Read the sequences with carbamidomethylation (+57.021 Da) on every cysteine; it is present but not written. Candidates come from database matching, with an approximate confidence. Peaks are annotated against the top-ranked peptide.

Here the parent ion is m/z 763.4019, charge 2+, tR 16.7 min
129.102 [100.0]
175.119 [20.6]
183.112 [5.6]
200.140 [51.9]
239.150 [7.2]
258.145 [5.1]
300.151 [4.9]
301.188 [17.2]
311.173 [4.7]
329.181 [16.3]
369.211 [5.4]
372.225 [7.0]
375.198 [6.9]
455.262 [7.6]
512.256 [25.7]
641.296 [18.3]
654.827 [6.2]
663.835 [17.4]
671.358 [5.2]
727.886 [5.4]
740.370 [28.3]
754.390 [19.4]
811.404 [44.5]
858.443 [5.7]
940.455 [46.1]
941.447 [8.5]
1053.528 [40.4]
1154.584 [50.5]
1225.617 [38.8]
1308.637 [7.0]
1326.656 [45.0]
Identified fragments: 175.119 y1 | 375.198 y3 | 512.256 y4 | 641.296 y5 | 740.370 y6 | 811.404 y7 | 940.455 y8 | 1053.528 y9 | 1154.584 y10 | 1225.617 y11 | 1326.656 y12 | 663.835 y12++ | 727.886 y13++ | 200.140 b2 | 301.188 b3 | 372.225 b4 | 1308.637 y12-H2O | 654.827 y12-H2O++ | 183.112 b2-NH3 | 455.262 b5-H2O | 754.390 precursor-H2O++
Match: AKTATLEAVEHAER
Confidence: 99%
Calculated monoisotopic mass: 1524.7896 Da | Share of listed intensity explained: 76% | Protein match: DUF883 domain-containing protein (CCNA_03674, A0A0H3CC69) | Position in protein: 14-27 | Protein's organism: Caulobacter vibrioides | Stretches of unproven order: A12-E13

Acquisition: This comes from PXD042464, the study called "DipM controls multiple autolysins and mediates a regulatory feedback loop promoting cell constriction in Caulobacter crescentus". This sample is of Caulobacter vibrioides origin. Conditions of this sample: strain: NA1000 derivative; material: cells; extract: anti-FLAG co-immunoprecipitation after formaldehyde crosslinking. Protease: trypsin. Instrument: Q Exactive Plus, HCD.